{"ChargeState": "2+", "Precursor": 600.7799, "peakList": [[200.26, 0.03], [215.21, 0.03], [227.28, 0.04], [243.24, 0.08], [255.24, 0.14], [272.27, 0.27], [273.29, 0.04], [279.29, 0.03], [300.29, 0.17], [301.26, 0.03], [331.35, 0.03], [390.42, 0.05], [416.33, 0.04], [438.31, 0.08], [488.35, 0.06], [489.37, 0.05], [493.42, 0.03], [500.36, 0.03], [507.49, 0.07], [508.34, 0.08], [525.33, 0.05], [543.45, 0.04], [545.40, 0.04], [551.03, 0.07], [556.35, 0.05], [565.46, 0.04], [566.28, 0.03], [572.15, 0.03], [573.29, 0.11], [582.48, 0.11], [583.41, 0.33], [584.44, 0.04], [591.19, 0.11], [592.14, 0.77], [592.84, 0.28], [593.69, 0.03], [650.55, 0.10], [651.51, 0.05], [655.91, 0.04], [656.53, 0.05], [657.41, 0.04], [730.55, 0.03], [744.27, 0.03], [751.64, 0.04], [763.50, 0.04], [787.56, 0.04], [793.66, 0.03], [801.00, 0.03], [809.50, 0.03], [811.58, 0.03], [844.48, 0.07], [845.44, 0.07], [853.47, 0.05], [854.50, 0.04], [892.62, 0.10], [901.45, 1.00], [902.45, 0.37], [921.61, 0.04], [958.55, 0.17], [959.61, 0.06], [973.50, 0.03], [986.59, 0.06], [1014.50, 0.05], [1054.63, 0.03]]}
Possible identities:
- WLGGMMTNYK, 99%
PTMs: none
Calculated mass: 1199.5467 Da
Error: -1.2 ppm
Bonds covered: 7 of 9
Measured neutral mass: 1199.545 Da
Ion assignments: 272.27 a2; 300.29 b2; 525.33 y4; 545.40 b5; 592.14 precursor-H2O++; 656.53 y5; 787.56 y6; 844.48 y7; 901.45 y8; 902.45 y8 M+1; 1014.50 y9; 1054.63 b9

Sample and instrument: Species in the dataset: Bathymodiolus thermophilus and Bathymodiolus azoricus. Conditions of this sample: material: gill tissue. Digestion protease: trypsin. MS2 resolution: low (0.5 m/z tolerance).